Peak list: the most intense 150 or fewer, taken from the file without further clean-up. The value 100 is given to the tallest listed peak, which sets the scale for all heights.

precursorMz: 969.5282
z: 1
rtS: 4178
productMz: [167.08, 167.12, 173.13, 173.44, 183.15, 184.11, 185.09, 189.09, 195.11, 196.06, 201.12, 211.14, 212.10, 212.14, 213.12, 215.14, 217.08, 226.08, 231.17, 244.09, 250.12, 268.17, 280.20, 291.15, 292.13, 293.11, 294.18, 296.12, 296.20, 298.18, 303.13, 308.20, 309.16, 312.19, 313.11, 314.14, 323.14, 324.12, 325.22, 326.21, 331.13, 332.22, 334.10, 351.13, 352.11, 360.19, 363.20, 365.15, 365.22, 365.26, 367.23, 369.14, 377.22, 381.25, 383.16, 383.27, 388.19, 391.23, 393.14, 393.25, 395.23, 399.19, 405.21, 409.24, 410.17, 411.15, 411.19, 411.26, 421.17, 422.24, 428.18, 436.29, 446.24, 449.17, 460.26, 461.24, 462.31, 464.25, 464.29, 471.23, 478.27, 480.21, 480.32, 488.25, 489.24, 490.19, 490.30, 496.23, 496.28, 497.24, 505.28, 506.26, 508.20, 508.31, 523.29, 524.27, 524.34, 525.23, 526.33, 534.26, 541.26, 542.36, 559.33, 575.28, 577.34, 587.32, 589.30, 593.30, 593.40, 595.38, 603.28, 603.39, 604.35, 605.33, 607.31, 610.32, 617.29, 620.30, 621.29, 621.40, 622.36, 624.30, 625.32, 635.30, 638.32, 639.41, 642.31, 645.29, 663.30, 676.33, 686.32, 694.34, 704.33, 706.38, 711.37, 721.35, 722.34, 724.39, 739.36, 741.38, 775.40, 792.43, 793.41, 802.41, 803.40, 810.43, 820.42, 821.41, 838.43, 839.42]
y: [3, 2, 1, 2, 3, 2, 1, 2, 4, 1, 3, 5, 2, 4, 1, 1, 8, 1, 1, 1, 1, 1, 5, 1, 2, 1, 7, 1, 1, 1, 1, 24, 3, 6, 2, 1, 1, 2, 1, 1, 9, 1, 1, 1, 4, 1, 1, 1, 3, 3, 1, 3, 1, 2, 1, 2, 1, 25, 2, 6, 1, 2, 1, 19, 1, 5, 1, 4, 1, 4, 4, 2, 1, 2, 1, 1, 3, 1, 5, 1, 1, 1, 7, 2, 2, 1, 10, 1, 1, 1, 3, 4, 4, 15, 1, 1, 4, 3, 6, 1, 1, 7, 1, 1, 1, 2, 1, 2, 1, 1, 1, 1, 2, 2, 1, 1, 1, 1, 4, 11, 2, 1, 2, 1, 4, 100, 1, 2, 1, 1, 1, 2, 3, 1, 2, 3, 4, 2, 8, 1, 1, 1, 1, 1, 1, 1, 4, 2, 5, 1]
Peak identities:
231.17 → y2 +VI
332.22 → y3 +T
542.36 → y5 +PL
639.41 → y6 +P
217.08 → b2 +SE
331.13 → b3 +N
428.18 → b4 +P
525.23 → b5 +P
638.32 → b6 +L
739.36 → b7 +T
838.43 → b8 +V
524.34 → y5-H2O
621.40 → y6-H2O
410.17 → b4-H2O
411.15 → b4-NH3
508.20 → b5-NH3
620.30 → b6-H2O
621.29 → b6-NH3
721.35 → b7-H2O
722.34 → b7-NH3
820.42 → b8-H2O
821.41 → b8-NH3
189.09 → a2
303.13 → a3
497.24 → a5
610.32 → a6
711.37 → a7
810.43 → a8
167.12 → internal-PP-CO
173.13 → internal-TV-CO
184.11 → internal-NP-CO
195.11 → internal-PP
201.12 → internal-TV
212.10 → internal-NP
215.14 → internal-LT
226.08 → internal-EN-H2O
244.09 → internal-EN
294.18 → internal-PLT-H2O
308.20 → internal-PPL
309.16 → internal-NPP
312.19 → internal-PLT
409.24 → internal-PPLT
411.26 → internal-PLTV
422.24 → internal-NPPL
508.31 → internal-PPLTV
Interpretation: SENPPLTVI
Match confidence: very high, 99%
Elemental formula: C43H72N10O15
Monoisotopic mass: 968.5179 Da
Share of listed intensity explained: 59%
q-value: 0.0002
From protein: Ras GTPase-activating-like protein IQGAP2 (IQGAP2, Q13576)
Organism: Homo sapiens
Residues whose order the peaks leave open: S1-E2

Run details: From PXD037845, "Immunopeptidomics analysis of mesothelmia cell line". The material is from Homo sapiens. The peptides were analyzed without enzymatic digestion. Source instrument: Orbitrap Fusion.